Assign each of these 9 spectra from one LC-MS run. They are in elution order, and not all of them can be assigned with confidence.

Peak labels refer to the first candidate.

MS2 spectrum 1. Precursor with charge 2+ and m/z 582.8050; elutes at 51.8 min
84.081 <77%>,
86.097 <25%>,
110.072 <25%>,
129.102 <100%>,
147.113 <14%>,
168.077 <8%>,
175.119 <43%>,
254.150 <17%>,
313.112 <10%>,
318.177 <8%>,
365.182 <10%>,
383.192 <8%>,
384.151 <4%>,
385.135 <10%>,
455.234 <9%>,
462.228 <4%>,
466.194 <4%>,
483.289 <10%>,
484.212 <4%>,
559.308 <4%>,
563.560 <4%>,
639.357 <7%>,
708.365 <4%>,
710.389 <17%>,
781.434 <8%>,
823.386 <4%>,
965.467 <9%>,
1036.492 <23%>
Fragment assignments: 175.119 [y1 +R]; 708.365 [y6]; 823.386 [y7 +D]; 965.467 [y9 +AA]; 1036.492 [y10 +A]; 254.150 [b3-17]; 84.081 [K-17 immonium]
Putative peptide: KAAADTEFVGR
Confidence in the match: 95%
Not ruled out: -
Modifications: none; Calculated mass: 1163.5935 Da; Precursor error: +1.7 ppm; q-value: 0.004; Organism: Pseudomonas putida; Observed mass: 1163.595 Da

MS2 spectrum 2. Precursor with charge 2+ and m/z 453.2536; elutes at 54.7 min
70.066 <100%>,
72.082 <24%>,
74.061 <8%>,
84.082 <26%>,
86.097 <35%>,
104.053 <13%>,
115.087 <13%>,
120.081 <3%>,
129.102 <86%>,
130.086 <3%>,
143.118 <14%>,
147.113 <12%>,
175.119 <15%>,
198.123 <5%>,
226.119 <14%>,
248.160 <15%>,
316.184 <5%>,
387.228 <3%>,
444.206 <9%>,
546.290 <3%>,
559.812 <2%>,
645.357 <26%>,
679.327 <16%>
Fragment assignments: none
Putative peptide: unassigned
Observed mass: 904.493 Da

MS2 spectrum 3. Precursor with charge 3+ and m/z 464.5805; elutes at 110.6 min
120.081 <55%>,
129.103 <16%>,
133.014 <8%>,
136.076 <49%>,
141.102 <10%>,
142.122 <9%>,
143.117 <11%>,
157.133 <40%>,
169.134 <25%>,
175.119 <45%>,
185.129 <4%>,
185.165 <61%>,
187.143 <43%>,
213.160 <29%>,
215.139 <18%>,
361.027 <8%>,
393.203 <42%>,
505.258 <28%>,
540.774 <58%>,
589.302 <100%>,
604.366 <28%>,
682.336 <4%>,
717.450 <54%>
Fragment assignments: 175.119 [y1 +R]; 505.258 [y8(2+)]; 540.774 [y9(2+) +A]; 589.302 [y10(2+) +P]; 393.203 [y10(3+)]; 215.139 [b2 +IT]; 187.143 [a2]; 120.081 [F immonium]
Putative peptide: ITPASFTLDRDR
Confidence in the match: 45%
Not ruled out: LTPASFTLDRDR (45%)
Mass alone cannot separate the I and L versions.
Observed mass: 1390.720 Da

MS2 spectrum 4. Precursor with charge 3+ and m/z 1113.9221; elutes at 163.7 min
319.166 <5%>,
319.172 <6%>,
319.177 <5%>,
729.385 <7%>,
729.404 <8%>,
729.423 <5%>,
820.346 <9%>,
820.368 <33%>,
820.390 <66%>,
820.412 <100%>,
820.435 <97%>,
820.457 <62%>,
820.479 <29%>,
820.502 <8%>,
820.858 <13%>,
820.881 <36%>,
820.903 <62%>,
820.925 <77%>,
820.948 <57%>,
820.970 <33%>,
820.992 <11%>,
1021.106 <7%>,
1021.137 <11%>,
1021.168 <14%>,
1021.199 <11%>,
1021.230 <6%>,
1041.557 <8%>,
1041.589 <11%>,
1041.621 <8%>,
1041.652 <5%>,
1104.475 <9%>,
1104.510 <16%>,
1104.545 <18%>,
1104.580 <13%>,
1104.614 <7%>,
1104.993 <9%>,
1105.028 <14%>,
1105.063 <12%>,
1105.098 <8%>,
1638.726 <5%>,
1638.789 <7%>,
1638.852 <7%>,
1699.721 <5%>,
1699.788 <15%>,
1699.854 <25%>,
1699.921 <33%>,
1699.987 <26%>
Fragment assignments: none
Putative peptide: none found
Observed mass: 3338.744 Da

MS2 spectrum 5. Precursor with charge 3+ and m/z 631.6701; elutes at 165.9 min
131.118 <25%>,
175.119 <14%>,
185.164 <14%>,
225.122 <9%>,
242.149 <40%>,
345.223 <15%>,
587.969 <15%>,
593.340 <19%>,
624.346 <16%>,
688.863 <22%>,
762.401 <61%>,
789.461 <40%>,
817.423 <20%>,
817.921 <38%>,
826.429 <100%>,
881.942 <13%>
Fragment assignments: 175.119 [y1 +R]; 345.223 [y3 +AV]; 624.346 [y11(2+)]; 688.863 [y12(2+) +E]; 762.401 [y13(2+) +F]; 826.429 [y14(2+) +Q]; 242.149 [b2 +LQ]; 817.423 [y14-18(2+)]; 817.921 [y14-17(2+)]; 881.942 [y15-17(2+)]; 225.122 [b2-17]
Putative peptide: LQQFENAVLAYRDAVR
Confidence in the match: 90%
Not ruled out: -
Modifications: none; Calculated mass: 1891.9904 Da; Precursor error: -1.0 ppm; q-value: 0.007; Organism: Pseudomonas putida; Observed mass: 1891.988 Da

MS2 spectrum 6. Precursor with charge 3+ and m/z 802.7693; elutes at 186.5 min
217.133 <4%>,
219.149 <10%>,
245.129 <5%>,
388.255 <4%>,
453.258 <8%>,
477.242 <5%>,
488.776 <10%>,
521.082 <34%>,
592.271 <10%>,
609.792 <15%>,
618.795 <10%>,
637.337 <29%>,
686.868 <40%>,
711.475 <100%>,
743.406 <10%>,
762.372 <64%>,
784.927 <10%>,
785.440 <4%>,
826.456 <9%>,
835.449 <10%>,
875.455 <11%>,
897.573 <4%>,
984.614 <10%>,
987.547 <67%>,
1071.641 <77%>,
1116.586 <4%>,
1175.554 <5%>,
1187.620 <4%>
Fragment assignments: 388.255 [y3 +LQK]; 711.475 [y6 +PLL]; 897.573 [y8 +SV]; 984.614 [y9 +S]; 1071.641 [y10 +S]; 618.795 [b11(2+)]; 609.792 [b11-18(2+)]; 219.149 [a2]
Putative peptide: FVKDMLETGNTVSSSVPLLLQK
Confidence in the match: 90%
Not ruled out: -
Modifications: none; Calculated mass: 2405.2876 Da; Precursor error: -0.6 ppm; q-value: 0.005; Organism: Pseudomonas putida; Observed mass: 2405.286 Da

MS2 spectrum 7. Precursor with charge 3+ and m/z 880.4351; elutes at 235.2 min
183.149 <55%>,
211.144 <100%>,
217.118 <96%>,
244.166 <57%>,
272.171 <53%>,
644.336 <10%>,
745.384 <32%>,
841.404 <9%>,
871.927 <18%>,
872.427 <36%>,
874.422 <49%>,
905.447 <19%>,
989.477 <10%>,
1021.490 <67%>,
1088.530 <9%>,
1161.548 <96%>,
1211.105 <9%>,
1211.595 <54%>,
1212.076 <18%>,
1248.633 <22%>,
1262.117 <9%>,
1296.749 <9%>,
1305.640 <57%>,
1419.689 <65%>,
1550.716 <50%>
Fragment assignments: none
Putative peptide: no confident match
Observed mass: 2638.283 Da

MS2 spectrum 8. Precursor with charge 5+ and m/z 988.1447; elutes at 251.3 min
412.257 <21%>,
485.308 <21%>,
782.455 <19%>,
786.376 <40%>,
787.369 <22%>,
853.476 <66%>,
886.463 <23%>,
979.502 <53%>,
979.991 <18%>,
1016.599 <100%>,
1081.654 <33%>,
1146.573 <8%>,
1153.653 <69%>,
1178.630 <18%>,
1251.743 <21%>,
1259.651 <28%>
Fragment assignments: none
Putative peptide: none found
Observed mass: 4935.687 Da

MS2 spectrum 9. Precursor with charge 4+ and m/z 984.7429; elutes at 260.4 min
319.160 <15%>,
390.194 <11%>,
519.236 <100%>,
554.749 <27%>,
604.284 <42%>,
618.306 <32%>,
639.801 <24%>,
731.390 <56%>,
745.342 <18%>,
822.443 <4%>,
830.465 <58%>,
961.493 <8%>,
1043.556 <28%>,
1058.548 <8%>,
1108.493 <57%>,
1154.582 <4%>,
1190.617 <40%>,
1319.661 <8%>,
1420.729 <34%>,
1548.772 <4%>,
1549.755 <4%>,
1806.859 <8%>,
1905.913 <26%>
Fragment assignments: none
Putative peptide: no confident match
Observed mass: 3934.942 Da

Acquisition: Sampled organism(s): Pseudomonas putida KT2440. Cells grown in M9 glucose + casamino acids to mid-log (OD580 ~1.0); whole-cell proteome trypsin digested; label-free LC-MS/MS on Agilent 1200 nanoLC with LTQ Orbitrap XL; MaxQuant/Perseus quantification. The sample: strain: PaW85 (KT2440 isogenic); material: whole cells; genotype: rluA deletion; medium: M9 glucose + casamino acids; time: mid-log phase. The proteins were cleaved with trypsin. The data come from LTQ Orbitrap XL.